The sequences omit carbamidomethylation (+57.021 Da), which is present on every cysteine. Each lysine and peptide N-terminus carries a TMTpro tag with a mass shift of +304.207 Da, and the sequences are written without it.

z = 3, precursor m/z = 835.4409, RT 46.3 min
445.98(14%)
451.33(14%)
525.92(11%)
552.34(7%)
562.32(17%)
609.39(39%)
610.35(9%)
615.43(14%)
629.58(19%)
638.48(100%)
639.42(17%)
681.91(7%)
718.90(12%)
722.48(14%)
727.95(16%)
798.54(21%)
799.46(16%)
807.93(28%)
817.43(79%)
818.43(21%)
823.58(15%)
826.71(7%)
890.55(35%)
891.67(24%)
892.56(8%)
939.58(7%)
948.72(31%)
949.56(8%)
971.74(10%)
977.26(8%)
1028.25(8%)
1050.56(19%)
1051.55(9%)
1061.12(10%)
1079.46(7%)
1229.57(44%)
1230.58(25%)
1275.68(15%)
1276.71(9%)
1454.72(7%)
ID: GAEPSAPGGGGSPGACPALGTK
Estimated probability: 99%
Other candidates: none in contention
Mods: only the fixed ones
Error: +0.9 ppm
Backbone bonds with an ion: 10 of 21
From protein: Reticulon-3 (RTN3, O95197)
Position in protein: 19-40
Peptide ends: one end was not made by the enzyme
Peak annotations: 445.98 [y6++], 451.33 [y1], 525.92 [y7++], 552.34 [y2], 562.32 [b3], 609.39 [y3], 610.35 [y3 iso1], 615.43 [b12++], 638.48 [y10++], 681.91 [y11++], 718.90 [b15-H2O++], 722.48 [y4], 727.95 [b15++], 807.93 [b16++], 817.43 [b6], 818.43 [b6 iso1], 890.55 [y6], 891.67 [y6 iso1], 939.58 [b19-H2O++], 948.72 [b19++], 977.26 [b20++], 1028.25 [y20-NH3++], 1050.56 [y7], 1051.55 [y7 iso1], 1229.57 [b12], 1230.58 [b12 iso1], 1275.68 [y10], 1276.71 [y10 iso1], 1454.72 [b15]

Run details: The sample material stems from Homo sapiens. Retina punches were lysed in SDS/TEAB by bead beating and sonication, then S-Trap trypsin digested and TMTpro 16-plex labelled. The mixture was split into 20 online high-pH fractions, then run on low-pH 140-min RP LC on an Orbitrap Eclipse with SPS-MS3. Experimental condition: material: retina (macular punch inferior to fovea); mixed in multiplex: post-mortem interval 12 h and 18 h, 7 donors; fraction: high pH fraction 24% acetonitrile. Proteolysis: trypsin. Acquisition details: instrument Orbitrap Eclipse, fragmentation CID. Fragment m/z values are accurate only to about 0.5.